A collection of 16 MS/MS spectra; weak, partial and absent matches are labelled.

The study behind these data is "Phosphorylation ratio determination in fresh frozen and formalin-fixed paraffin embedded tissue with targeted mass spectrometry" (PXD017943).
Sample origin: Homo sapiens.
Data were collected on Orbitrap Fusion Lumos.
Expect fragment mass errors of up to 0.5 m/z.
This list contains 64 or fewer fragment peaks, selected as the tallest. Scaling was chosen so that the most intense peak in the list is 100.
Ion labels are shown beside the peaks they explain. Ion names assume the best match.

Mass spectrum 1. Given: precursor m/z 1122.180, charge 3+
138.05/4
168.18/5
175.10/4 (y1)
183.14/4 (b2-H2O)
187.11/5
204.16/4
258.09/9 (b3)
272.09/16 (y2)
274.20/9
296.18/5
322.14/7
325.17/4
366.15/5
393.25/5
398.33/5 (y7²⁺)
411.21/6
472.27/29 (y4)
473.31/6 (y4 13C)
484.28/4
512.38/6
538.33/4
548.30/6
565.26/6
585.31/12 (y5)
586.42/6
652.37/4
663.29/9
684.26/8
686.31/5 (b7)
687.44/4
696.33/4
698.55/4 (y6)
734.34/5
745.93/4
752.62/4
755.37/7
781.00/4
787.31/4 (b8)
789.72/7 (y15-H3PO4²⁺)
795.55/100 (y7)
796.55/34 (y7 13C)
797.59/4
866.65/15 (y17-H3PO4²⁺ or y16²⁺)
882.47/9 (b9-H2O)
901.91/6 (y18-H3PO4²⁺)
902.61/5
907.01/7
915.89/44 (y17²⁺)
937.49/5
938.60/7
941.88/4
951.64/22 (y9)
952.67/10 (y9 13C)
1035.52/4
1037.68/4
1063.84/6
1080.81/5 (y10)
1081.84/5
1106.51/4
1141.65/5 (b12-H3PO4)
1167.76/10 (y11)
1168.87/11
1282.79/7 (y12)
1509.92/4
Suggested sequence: AEGIEGETLTAS(ph)PQAPGS(ph)PEDSEGVPLISLPR (confidence 0.80); or AEGIEGETLT(ph)ASPQAPGS(ph)PEDSEGVPLISLPR (confidence 0.15)
Source protein: KICSTOR complex protein SZT2 (SZT2, Q5T011); Residues: 1808-1839

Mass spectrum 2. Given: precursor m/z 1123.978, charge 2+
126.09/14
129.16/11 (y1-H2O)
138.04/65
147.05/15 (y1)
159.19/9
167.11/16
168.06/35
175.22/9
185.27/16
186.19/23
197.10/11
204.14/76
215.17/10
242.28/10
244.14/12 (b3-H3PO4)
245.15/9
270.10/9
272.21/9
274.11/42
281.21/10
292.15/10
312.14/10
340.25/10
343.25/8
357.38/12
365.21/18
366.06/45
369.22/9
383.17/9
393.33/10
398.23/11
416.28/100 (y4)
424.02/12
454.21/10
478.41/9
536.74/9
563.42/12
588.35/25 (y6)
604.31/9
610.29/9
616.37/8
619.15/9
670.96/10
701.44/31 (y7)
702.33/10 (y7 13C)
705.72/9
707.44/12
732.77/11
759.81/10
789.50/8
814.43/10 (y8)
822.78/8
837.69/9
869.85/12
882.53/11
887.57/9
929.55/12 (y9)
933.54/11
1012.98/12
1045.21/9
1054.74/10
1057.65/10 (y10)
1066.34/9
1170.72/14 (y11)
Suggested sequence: S(ph)SSS(ph)PELQTLQDILGDPGDK (confidence 0.25); or SSS(ph)S(ph)PELQTLQDILGDPGDK (confidence 0.25); or SSSS(ph)PELQT(ph)LQDILGDPGDK (confidence 0.20); or SSS(ph)SPELQT(ph)LQDILGDPGDK (confidence 0.10)

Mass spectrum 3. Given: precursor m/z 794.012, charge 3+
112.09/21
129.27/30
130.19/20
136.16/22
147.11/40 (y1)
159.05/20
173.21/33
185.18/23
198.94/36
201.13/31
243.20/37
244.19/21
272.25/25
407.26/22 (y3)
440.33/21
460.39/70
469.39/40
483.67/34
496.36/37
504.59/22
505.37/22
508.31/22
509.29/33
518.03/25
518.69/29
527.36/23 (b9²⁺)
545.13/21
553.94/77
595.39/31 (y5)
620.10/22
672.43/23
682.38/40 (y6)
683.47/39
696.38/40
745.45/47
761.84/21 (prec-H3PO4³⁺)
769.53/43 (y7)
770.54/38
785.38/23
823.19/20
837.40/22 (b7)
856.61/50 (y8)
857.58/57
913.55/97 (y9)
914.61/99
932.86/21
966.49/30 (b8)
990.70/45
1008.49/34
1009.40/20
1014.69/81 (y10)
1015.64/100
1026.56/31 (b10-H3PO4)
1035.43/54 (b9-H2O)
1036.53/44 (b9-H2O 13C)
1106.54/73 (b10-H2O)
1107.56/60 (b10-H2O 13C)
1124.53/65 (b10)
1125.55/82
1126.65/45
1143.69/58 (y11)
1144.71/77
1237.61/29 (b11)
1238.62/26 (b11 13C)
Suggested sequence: HS(ph)SQTSEESAIETGSSSSTFIK (confidence 0.40); or HSS(ph)QTSEESAIETGSSSSTFIK (confidence 0.20); or HSSQT(ph)SEESAIETGSSSSTFIK (confidence 0.20); or HSSQTS(ph)EESAIETGSSSSTFIK (confidence 0.15)
Source protein: Platelet-derived growth factor receptor alpha (PDGFRA, P16234); Residues: 1040-1061

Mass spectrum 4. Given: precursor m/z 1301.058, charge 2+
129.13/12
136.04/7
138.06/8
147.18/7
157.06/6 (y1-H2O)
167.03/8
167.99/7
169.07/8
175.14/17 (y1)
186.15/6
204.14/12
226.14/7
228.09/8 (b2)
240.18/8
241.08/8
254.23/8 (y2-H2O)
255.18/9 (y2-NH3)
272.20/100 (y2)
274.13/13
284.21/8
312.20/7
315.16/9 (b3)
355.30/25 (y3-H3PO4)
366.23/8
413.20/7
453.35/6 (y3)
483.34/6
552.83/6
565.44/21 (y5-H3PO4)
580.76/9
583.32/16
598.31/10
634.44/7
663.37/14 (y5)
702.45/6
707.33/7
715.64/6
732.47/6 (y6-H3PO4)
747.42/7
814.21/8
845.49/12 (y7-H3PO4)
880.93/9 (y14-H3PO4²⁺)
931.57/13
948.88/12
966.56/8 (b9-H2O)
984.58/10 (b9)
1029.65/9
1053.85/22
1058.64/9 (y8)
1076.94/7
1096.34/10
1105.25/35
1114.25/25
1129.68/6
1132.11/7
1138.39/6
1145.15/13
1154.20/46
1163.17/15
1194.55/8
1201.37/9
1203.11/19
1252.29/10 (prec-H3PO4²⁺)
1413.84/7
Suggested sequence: VQSLEGEKLS(ph)PKS(ph)DIS(ph)PLT(ph)PR (confidence 0.99)
Explained intensity: 37%; Source protein: Microtubule-associated protein 1B (MAP1B, P46821); Residues: 1770-1790; Order not fixed by the main ion series: V1-Q2, L4-L9, S10-S13, D14-S16, P17-L18

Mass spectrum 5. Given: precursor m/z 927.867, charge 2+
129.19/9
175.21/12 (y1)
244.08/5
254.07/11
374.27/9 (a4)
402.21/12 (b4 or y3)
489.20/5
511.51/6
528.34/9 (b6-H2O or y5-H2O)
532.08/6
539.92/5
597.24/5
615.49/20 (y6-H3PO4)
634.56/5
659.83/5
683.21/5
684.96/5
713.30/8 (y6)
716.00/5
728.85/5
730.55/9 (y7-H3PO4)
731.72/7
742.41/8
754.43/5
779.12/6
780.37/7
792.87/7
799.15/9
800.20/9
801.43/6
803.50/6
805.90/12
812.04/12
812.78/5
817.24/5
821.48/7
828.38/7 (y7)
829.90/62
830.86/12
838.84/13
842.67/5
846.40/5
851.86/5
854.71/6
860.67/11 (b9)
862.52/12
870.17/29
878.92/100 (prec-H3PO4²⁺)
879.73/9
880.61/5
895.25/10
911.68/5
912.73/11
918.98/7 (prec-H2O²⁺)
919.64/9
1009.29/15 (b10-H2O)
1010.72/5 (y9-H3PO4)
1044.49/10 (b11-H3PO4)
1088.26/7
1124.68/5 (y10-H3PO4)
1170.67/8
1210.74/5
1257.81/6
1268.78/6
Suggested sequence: TGNESGSNLS(ph)DS(ph)GSVKR (confidence 0.50); or TGNESGS(ph)NLSDS(ph)GSVKR (confidence 0.25); or TGNESGSNLS(ph)DSGS(ph)VKR (confidence 0.15); or TGNESGS(ph)NLSDSGS(ph)VKR (confidence 0.05)
Source protein: CAP-Gly domain-containing linker protein 2 (CLIP2, Q9UDT6); Residues: 198-214

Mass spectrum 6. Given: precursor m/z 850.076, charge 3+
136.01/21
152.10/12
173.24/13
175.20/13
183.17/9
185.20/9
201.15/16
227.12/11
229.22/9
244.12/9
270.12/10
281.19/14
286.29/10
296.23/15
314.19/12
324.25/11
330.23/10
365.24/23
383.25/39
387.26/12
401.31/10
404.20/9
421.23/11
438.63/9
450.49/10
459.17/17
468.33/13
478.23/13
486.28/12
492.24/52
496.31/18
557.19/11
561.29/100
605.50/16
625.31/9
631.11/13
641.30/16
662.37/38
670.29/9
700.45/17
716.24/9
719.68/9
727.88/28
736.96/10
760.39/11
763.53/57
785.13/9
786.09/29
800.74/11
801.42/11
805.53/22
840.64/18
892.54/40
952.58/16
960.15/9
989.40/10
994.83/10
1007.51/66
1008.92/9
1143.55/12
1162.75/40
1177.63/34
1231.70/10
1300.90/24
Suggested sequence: unknown

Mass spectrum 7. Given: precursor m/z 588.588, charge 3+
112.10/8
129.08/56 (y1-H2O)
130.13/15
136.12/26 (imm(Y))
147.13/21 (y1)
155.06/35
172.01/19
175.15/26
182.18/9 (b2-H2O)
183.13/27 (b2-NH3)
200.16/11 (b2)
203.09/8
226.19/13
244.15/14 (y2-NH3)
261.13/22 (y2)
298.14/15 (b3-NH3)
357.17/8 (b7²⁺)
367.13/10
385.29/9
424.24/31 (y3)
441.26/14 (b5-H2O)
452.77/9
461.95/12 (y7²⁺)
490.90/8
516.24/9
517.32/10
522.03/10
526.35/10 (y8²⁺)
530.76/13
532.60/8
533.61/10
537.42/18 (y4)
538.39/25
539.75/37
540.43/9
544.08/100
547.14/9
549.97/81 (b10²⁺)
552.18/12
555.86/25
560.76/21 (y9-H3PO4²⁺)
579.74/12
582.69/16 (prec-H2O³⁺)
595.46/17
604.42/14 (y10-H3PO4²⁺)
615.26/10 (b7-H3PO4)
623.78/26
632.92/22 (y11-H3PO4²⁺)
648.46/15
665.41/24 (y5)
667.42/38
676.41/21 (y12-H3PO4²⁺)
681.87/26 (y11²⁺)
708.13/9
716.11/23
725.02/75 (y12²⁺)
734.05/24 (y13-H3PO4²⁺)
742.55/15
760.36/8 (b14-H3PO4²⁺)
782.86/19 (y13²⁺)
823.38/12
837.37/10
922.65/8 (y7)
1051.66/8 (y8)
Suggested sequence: QADSGSS(ph)EEKQLYNK (confidence 0.75); or QADSGS(ph)SEEKQLYNK (confidence 0.20)
Source protein: Osteopontin (SPP1, P10451); Residues: 21-35

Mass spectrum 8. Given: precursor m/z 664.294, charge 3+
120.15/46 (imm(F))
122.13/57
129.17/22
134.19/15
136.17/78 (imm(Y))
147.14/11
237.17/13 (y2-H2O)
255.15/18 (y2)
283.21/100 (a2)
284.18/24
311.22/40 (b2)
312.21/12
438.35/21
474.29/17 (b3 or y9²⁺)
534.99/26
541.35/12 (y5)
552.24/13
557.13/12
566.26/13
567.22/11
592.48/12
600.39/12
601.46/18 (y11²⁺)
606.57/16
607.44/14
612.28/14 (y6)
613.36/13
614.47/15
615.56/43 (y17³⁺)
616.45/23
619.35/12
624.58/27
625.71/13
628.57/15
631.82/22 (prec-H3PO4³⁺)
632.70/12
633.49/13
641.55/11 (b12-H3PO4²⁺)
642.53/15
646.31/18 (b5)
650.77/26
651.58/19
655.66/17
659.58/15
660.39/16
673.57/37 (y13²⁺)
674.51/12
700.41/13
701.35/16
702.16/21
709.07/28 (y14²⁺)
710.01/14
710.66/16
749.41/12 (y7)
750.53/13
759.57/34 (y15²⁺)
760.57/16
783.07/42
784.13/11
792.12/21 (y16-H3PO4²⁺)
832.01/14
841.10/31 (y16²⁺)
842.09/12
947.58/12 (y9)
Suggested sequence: FYYTAGSSS(ph)PTHAKSAHV (confidence 0.70); or FYYTAGSS(ph)SPTHAKSAHV (confidence 0.15); or FYYTAGSSSPT(ph)HAKSAHV (confidence 0.05)
Source protein: Claudin-11 (CLDN11, O75508); Residues: 190-207

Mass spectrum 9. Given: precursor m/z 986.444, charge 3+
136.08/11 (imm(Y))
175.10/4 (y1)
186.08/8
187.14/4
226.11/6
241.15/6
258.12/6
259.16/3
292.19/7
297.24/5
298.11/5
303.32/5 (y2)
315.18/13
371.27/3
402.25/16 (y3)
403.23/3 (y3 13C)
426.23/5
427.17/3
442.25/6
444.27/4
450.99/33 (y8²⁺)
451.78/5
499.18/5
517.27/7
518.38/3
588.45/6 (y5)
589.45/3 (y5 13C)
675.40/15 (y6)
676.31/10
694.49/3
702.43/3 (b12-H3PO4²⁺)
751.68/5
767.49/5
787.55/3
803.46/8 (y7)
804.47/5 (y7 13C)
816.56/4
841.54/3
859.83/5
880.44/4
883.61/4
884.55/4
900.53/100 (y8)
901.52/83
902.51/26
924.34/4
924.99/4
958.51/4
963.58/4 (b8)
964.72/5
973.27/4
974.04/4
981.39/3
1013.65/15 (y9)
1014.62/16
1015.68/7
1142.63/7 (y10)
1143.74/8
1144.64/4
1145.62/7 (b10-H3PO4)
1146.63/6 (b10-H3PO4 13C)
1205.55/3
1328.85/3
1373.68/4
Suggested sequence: GEYQESLRS(ph)LEEEGQELPQSADVQR (confidence 0.80); or GEYQES(ph)LRSLEEEGQELPQSADVQR (confidence 0.15)
Source protein: Nestin (NES, P48681); Residues: 926-950

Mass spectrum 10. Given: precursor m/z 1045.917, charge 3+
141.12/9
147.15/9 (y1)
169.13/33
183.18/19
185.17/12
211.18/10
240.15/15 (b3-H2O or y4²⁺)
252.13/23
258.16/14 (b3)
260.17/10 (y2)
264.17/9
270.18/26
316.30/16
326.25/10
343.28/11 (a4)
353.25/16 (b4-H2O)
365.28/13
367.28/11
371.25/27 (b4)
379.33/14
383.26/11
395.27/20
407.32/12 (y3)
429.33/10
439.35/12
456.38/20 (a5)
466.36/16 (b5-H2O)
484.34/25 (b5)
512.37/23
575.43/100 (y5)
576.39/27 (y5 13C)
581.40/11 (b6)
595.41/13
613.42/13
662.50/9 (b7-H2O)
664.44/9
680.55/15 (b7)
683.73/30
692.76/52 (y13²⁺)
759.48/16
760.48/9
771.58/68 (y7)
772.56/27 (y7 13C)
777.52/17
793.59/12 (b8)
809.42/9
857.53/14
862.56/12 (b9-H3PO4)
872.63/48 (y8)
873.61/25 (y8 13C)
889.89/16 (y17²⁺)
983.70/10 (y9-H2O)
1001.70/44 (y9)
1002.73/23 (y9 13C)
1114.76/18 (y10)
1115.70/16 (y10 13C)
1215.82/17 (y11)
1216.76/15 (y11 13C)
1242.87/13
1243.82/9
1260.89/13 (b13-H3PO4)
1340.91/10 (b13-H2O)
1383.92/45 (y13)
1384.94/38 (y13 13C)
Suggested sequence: LGSLLPVLS(ph)PTSLPSPLPATLETPVPAFLK (confidence 0.65); or LGSLLPVLSPTSLPS(ph)PLPATLETPVPAFLK (confidence 0.15); or LGSLLPVLSPTS(ph)LPSPLPATLETPVPAFLK (confidence 0.10); or LGSLLPVLSPT(ph)SLPSPLPATLETPVPAFLK (confidence 0.05)
Source protein: Nestin (NES, P48681); Residues: 344-373

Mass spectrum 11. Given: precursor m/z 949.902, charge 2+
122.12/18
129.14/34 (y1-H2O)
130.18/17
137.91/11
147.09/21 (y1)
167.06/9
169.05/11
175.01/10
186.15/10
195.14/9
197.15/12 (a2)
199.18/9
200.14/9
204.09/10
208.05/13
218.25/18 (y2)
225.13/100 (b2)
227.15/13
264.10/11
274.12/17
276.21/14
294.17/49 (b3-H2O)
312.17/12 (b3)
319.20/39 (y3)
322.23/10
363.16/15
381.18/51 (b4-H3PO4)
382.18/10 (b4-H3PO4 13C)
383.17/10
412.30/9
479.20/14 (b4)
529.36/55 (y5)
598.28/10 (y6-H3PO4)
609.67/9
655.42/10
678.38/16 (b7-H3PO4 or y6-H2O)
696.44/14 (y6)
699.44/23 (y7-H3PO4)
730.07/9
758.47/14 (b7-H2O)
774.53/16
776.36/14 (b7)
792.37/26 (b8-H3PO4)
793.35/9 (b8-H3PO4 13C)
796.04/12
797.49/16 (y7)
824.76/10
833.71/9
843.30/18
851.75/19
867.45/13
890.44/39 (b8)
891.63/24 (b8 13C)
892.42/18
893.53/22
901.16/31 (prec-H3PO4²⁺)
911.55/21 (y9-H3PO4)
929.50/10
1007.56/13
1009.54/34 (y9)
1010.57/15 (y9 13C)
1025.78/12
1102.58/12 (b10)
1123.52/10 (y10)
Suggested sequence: SHSS(ph)PSLNPDTS(ph)PITAK (confidence 0.90); or SHSS(ph)PSLNPDT(ph)SPITAK (confidence 0.05)
Explained intensity: 63%; Source protein: PH and SEC7 domain-containing protein 3 (PSD3, Q9NYI0); Residues: 1009-1025; Order not fixed by the main ion series: S1-H2, P5-L7, P9-D10, P13-I14

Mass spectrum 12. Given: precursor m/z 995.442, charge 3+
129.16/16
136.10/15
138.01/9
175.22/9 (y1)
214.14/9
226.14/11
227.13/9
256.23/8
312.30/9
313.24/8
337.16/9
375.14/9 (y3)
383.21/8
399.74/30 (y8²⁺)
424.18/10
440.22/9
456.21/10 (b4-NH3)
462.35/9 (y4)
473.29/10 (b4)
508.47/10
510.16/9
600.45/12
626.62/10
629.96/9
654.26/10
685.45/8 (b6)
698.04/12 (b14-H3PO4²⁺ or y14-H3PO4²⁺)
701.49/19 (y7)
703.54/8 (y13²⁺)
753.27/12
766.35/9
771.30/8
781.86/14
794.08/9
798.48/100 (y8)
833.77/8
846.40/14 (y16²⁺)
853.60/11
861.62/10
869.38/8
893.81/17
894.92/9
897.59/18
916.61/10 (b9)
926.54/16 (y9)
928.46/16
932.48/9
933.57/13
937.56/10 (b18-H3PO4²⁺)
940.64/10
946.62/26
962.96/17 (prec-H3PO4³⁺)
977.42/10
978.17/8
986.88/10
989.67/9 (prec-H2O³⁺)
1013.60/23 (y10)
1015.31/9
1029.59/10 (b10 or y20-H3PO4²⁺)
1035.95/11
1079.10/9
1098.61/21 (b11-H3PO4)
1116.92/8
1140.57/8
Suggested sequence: TKDQPDGSSLS(ph)PAQSPS(ph)QSQPPAASSLR (confidence 0.45); or TKDQPDGSSLS(ph)PAQS(ph)PSQSQPPAASSLR (confidence 0.35); or TKDQPDGSSLSPAQS(ph)PS(ph)QSQPPAASSLR (confidence 0.10)
Source protein: Myosin phosphatase Rho-interacting protein (MPRIP, Q6WCQ1); Residues: 210-237

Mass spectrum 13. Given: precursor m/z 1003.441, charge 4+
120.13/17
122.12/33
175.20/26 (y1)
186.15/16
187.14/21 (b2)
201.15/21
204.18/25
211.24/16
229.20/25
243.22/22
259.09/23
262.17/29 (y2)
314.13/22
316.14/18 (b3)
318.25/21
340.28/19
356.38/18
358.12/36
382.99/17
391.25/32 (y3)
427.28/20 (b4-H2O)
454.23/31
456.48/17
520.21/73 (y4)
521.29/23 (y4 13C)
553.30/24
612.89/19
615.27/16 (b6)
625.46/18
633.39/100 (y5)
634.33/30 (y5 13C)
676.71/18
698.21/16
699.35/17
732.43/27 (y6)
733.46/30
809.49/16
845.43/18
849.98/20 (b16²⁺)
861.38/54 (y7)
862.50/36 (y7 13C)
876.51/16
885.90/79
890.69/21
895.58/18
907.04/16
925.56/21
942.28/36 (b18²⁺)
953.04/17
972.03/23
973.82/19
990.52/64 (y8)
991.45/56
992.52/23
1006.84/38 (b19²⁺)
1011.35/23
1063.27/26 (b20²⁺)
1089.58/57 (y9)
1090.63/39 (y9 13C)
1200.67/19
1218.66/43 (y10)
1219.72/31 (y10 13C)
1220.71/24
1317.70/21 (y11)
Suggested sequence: EGEELGEGERPEEDAAALELSS(ph)DEAVEVEEVIEESR (confidence 0.50); or EGEELGEGERPEEDAAALELS(ph)SDEAVEVEEVIEESR (confidence 0.45)
Source protein: Caveolae-associated protein 1 (CAVIN1, Q6NZI2); Residues: 182-217

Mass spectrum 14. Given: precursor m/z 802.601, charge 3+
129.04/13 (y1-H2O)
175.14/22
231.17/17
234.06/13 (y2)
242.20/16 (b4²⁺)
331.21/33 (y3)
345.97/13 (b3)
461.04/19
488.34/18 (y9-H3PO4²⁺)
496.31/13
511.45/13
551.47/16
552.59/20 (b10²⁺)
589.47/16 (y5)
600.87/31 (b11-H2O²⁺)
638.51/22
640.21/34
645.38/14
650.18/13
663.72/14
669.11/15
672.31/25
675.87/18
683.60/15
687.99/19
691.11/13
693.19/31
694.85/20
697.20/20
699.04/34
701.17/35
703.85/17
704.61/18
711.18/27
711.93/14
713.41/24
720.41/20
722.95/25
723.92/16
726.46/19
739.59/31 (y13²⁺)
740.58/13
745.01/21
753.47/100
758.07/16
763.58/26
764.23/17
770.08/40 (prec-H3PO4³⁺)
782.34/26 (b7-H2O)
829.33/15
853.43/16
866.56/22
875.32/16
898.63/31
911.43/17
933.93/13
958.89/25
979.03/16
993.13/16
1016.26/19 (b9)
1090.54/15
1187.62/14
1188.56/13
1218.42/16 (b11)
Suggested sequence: ESEHDSDESSDDDS(ph)DSEEPSK (confidence 0.45); or ESEHDS(ph)DESSDDDSDSEEPSK (confidence 0.20); or ESEHDSDESS(ph)DDDSDSEEPSK (confidence 0.10); or ES(ph)EHDSDESSDDDSDSEEPSK (confidence 0.10)
Source protein: Receptor-type tyrosine-protein phosphatase C (PTPRC, P08575); Residues: 996-1016

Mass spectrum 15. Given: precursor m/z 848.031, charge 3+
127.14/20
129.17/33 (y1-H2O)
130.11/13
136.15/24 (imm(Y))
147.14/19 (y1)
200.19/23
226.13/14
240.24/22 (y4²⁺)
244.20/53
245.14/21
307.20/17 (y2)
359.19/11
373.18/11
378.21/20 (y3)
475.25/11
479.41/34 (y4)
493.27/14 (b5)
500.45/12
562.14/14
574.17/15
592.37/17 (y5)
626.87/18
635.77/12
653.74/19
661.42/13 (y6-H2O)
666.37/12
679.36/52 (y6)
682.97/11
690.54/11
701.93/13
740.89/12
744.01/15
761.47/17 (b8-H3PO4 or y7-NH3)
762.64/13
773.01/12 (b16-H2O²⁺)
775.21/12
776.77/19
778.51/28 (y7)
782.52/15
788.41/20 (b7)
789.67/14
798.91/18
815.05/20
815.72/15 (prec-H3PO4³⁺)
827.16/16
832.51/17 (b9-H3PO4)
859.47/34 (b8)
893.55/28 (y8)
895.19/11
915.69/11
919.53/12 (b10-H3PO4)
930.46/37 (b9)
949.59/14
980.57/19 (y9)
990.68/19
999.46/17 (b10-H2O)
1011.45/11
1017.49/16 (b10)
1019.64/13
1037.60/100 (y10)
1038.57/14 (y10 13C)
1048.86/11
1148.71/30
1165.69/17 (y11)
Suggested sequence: KGGSYS(ph)QAASSDSAQGSDVSLTAC(cam)K (confidence 0.75); or KGGS(ph)YSQAASSDSAQGSDVSLTAC(cam)K (confidence 0.20)

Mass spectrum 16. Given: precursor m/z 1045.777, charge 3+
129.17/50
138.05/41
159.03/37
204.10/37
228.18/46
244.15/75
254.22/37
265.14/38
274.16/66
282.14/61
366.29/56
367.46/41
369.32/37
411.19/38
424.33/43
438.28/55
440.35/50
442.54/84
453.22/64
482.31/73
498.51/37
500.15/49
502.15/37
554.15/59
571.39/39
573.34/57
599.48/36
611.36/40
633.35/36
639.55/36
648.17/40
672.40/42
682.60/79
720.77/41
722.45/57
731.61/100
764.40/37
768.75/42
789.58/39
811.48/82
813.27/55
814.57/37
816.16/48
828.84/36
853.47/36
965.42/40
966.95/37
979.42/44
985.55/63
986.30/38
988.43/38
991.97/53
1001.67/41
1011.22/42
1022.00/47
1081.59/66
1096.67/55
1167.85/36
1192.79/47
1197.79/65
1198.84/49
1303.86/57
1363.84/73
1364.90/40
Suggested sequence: no confident match